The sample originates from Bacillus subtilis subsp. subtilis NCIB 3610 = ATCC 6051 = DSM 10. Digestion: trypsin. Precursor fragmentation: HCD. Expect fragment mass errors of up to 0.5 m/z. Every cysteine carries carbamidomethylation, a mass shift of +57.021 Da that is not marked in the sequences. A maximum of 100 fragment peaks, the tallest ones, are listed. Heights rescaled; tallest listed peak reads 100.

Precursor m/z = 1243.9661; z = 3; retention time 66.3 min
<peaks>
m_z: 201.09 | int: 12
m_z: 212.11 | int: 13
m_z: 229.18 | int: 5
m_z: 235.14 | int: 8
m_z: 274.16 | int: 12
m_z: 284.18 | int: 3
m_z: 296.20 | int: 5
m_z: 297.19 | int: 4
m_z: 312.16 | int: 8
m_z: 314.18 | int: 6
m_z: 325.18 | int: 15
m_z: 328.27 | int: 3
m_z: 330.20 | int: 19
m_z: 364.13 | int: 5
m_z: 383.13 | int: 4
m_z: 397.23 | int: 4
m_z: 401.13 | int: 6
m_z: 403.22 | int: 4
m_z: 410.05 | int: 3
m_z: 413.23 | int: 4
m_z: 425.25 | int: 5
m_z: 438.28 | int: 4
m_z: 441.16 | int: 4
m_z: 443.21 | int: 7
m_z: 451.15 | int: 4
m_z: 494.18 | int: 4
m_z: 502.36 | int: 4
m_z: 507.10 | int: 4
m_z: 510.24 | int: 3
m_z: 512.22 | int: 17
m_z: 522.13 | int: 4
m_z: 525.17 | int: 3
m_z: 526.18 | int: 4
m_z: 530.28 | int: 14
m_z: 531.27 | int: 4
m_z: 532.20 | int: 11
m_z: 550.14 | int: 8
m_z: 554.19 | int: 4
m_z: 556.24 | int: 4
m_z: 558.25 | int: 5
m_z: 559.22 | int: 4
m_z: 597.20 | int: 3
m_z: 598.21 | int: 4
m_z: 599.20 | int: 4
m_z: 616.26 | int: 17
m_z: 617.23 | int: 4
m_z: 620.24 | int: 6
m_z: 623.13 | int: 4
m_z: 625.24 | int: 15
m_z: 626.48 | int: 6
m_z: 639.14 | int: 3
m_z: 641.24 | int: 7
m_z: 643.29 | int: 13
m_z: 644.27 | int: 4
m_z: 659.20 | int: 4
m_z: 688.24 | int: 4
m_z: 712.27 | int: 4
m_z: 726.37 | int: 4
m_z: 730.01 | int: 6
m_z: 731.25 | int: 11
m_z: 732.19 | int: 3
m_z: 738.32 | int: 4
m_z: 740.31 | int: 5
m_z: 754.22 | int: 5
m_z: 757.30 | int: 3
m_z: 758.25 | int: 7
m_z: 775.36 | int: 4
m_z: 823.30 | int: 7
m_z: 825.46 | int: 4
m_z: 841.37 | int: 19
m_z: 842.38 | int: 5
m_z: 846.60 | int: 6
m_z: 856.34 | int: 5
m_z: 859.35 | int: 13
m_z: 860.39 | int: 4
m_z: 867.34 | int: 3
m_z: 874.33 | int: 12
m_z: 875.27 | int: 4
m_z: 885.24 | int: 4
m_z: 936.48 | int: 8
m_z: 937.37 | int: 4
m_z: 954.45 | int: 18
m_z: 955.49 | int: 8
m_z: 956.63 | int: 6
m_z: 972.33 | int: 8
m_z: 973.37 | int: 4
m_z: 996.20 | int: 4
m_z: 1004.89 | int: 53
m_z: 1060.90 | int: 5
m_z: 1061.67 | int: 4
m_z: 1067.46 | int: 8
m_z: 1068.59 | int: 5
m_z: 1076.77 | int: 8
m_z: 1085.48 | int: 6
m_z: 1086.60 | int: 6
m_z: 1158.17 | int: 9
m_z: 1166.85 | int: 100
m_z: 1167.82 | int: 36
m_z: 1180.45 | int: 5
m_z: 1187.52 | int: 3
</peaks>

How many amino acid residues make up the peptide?
34 residues long.

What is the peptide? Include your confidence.
TVEAELDTILLSIPNIPHESVPVGETEDDNVEVR
Chance of being right: 99%

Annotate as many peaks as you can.
201.09 b2, 274.16 y2, 312.16 b3-H2O, 330.20 b3, 401.13 b4, 403.22 y3, 502.36 y4, 512.22 b5-H2O, 530.28 b5, 531.27 b5 isotope, 616.26 y5, 617.23 y5 isotope, 625.24 b6-H2O, 643.29 b6, 644.27 b6 isotope, 731.25 y6, 732.19 y6 isotope, 758.25 b7, 841.37 b8-H2O, 842.38 b8-H2O isotope, 859.35 b8, 860.39 b8 isotope, 954.45 b9-H2O, 955.49 b9-H2O isotope, 972.33 b9, 973.37 b9 isotope, 1004.89 y18++, 1067.46 b10-H2O, 1068.59 b10-H2O isotope, 1085.48 b10, 1166.85 y21++, 1187.52 y10-H2O

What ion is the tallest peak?
The peak at m/z 1166.85 comes from y21++, that is, the last 21 residues (PNIPHESVPVGETEDDNVEVR), charge 2+.

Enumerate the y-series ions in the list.
y2, y3, y4, y5, y6, y18 and y21.

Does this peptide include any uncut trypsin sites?
The peptide contains none.

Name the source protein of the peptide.
Serine--tRNA ligase (serS, P37464), residues 92 to 125.